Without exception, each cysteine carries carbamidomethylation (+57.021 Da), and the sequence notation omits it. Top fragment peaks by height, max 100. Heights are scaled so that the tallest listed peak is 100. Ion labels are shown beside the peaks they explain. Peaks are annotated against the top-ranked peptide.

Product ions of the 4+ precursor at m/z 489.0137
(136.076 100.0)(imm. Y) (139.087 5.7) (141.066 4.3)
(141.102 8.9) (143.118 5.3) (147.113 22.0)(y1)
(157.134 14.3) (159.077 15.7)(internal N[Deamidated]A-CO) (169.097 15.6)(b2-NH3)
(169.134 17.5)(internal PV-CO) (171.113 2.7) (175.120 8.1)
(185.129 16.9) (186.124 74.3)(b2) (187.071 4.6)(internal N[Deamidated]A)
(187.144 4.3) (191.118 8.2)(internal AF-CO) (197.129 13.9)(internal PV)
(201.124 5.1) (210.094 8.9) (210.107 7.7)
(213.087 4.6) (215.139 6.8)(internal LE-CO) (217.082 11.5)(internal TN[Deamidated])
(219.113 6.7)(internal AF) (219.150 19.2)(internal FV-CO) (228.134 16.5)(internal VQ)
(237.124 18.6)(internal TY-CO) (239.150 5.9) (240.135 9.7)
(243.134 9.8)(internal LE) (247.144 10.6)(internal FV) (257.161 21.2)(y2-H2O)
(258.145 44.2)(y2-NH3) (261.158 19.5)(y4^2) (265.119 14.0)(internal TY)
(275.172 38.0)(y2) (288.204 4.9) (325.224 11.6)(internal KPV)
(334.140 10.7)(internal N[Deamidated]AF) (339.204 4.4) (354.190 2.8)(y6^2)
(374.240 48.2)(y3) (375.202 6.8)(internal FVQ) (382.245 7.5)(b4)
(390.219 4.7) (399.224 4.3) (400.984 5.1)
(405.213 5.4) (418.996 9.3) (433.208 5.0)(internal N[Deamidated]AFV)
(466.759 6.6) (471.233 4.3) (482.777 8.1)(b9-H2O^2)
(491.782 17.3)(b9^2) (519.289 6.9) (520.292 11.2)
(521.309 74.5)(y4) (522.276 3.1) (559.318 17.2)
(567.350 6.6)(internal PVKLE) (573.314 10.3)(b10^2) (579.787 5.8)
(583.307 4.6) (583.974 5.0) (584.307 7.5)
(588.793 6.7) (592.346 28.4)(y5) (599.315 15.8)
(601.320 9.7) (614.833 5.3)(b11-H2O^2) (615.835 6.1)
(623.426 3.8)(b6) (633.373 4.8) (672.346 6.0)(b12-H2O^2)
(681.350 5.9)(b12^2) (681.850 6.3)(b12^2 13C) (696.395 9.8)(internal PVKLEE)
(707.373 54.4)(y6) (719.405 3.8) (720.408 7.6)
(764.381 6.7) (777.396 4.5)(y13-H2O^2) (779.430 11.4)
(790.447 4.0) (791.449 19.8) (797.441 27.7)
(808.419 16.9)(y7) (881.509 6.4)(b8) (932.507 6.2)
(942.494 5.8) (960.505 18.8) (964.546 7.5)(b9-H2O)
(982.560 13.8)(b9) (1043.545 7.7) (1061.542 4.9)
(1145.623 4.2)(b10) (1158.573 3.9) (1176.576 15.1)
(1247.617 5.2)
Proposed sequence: GKPVKLEETYTN[Deamidated]AFVQK - almost certain, 99%
Modified residues: deamidation on N12
Chemical formula: C89H141N21O28
Error: +0.1 ppm
Matched intensity: 68%
Bonds covered: 12 of 16
Protein: ABC-type transporter, periplasmic component (H16_A2383, Q0K943)
Neutral mass: 1952.026 Da

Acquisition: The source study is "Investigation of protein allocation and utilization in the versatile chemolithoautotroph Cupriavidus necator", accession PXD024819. Sample origin: Cupriavidus necator H16. Bead-beating lysis in urea/TEAB, DTT reduction, chloroacetamide alkylation, Lys-C and trypsin digestion, SPE cleanup; nanoLC C18 (50 cm) 90 min gradient on Q Exactive HF, data-dependent top-8 acquisition, label-free. Sample details: strain: H16 (DSM 428); genome: GCA_000009285.2; material: whole cells; setting: chemostat steady state; medium: minimal medium, ammonium limitation (fructose carbon source); dilution rate: 0.25 per hour. Digest: trypsin. Tandem mass spectra were obtained on Q Exactive HF by means of HCD fragmentation.